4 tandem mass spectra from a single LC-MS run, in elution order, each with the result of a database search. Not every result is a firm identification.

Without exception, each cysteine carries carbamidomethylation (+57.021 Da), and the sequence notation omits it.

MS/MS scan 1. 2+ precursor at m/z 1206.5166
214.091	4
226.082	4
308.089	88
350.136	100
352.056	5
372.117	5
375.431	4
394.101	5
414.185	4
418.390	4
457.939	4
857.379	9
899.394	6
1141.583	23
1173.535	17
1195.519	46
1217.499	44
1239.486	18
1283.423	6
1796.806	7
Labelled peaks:
y9: 1239.486
b10: 1173.535
b8-NH3: 899.394
Leading candidate: [Gln->pyro-Glu]-QHQMIHTGEKPYM[Oxidation]CLHCDK
Match confidence: possible
Lower-ranked matches: none found

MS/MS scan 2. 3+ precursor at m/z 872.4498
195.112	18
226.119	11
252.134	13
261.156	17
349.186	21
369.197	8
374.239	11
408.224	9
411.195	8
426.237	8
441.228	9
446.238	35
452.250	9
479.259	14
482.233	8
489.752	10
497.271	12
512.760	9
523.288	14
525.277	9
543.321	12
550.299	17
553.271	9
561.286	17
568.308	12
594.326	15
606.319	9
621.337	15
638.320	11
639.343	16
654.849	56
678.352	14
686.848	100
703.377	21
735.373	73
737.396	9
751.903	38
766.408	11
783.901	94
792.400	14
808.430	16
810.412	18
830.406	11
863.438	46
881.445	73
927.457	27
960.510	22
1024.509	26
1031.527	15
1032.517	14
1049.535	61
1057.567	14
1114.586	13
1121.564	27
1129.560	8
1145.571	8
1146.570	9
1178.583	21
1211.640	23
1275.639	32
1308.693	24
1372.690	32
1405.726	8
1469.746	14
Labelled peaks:
y2: 261.156
y3: 374.239
y7: 830.406
y8: 927.457
y9: 1024.509
y9++: 512.760
y10: 1121.564
y10++: 561.286
y11: 1178.583
y12: 1275.639
y12++: 638.320
y13: 1372.690
y13++: 686.848
y14: 1469.746
y14++: 735.373
y15++: 783.901
b5: 426.237
b6: 497.271
b7: 568.308
b8: 639.343
b11: 810.412
b12: 881.445
b14: 1049.535
y7-CH4SO: 766.408
y9-CH4SO: 960.510
y10-CH4SO: 1057.567
y11-CH4SO: 1114.586
y12-CH4SO: 1211.640
y12-CH4SO++: 606.319
y13-CH4SO: 1308.693
y13-CH4SO++: 654.849
y14-CH4SO++: 703.377
y15-CH4SO++: 751.903
b5-H2O: 408.224
b6-H2O: 479.259
b7-H2O: 550.299
b8-H2O: 621.337
b9-H2O: 678.352
b11-H2O: 792.400
b12-H2O: 863.438
b14-H2O: 1031.527
int. PP: 195.112
int. GAP: 226.119
int. PPG: 252.134
int. PPPG: 349.186
int. PPPPG: 446.238
Leading candidate: TGPVAAAAGGGAPAPPPPGPPPPPM[Oxidation]DLNK
Match confidence: confident
Lower-ranked matches: none found
Molecular formula: C117H183N31O35S | Monoisotopic mass: 2614.3214 Da | Precursor mass error: +2.4 ppm | From protein: Adenylyl cyclase-associated protein (cap1, Q6YBS2) | Order not fixed by the main ion series: T1-A5, P13-A14, P23-D26, N28-K29

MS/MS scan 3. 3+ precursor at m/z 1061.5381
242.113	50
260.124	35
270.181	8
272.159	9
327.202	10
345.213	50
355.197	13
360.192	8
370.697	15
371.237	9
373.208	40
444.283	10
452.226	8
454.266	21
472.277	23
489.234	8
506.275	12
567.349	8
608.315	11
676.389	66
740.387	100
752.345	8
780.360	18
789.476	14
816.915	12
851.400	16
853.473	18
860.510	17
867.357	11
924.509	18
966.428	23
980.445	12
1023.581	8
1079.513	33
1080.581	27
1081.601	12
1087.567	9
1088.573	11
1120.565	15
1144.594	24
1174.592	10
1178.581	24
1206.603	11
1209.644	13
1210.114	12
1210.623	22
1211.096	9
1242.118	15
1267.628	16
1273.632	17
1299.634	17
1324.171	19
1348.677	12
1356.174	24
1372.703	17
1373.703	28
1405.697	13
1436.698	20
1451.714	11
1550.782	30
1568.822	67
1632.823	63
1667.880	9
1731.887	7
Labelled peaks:
y4: 506.275
y6: 740.387
y6++: 370.697
y7: 853.473
y8: 924.509
y9: 1087.567
y10: 1144.594
y11: 1273.632
y12: 1436.698
y14: 1632.823
y14++: 816.915
y15: 1731.887
y20++: 1120.565
y22++: 1206.603
y23++: 1242.118
y24++: 1299.634
y25++: 1356.174
y26++: 1405.697
b3: 260.124
b4: 373.208
b5: 472.277
b15: 1451.714
b16: 1550.782
y6-CH4SO: 676.389
y7-CH4SO: 789.476
y8-CH4SO: 860.510
y11-CH4SO: 1209.644
y12-CH4SO: 1372.703
y14-CH4SO: 1568.822
y15-CH4SO: 1667.880
y20-CH4SO++: 1088.573
y22-CH4SO++: 1174.592
y23-CH4SO++: 1210.114
y24-CH4SO++: 1267.628
y25-CH4SO++: 1324.171
y26-CH4SO++: 1373.703
b3-H2O: 242.113
b4-H2O: 355.197
b5-H2O: 454.266
b6-H2O: 567.349
a4: 345.213
a5: 444.283
int. GIV: 270.181
int. TGI: 272.159
int. PVY: 360.192
int. VTHN: 452.226
int. PVYE: 489.234
y23-CH4SO++ M+1: 1210.623
Leading candidate: TTGIVLDAGDGVTHNVPVYEGYALPHAIM[Oxidation]R
Match confidence: confident
Lower-ranked matches: none found
Molecular formula: C141H220N38O44S | Monoisotopic mass: 3181.5866 Da | Precursor mass error: +1.8 ppm | Order not fixed by the main ion series: T1-G3, G9-D10, G11-N15, P17-V18, P25-H26, A27-R30

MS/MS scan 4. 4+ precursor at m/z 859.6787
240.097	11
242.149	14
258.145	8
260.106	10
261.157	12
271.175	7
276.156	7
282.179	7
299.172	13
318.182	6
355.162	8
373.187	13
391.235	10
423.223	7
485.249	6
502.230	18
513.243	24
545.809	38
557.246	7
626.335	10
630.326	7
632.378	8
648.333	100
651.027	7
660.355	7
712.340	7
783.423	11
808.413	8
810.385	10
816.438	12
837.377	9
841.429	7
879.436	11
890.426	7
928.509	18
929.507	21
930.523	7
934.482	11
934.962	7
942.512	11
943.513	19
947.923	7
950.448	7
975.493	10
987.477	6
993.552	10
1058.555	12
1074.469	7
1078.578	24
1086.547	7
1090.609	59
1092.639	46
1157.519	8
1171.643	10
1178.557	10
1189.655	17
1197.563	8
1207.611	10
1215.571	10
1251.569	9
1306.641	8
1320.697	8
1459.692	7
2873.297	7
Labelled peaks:
y7: 783.423
y9: 993.552
y10: 1090.609
y10++: 545.809
b12: 1215.571
b20++: 1074.469
b12-H2O: 1197.563
Leading candidate: SFATDAIHVGSEPEQWSSM[Oxidation]AVVPPISLSTTFK
Match confidence: possible
Lower-ranked matches: none found

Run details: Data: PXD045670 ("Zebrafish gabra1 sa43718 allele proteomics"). The sample was prepared from Danio rerio. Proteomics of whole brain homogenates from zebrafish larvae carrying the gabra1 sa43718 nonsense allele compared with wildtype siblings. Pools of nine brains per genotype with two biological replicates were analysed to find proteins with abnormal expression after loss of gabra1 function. TCA precipitation, PreOmics iST tryptic digestion, C18 nanoLC (180 min gradient), Q Exactive Plus DDA top10 positive mode, label-free spectral counts. The sample: material: whole brain homogenate. Digestion protease: trypsin.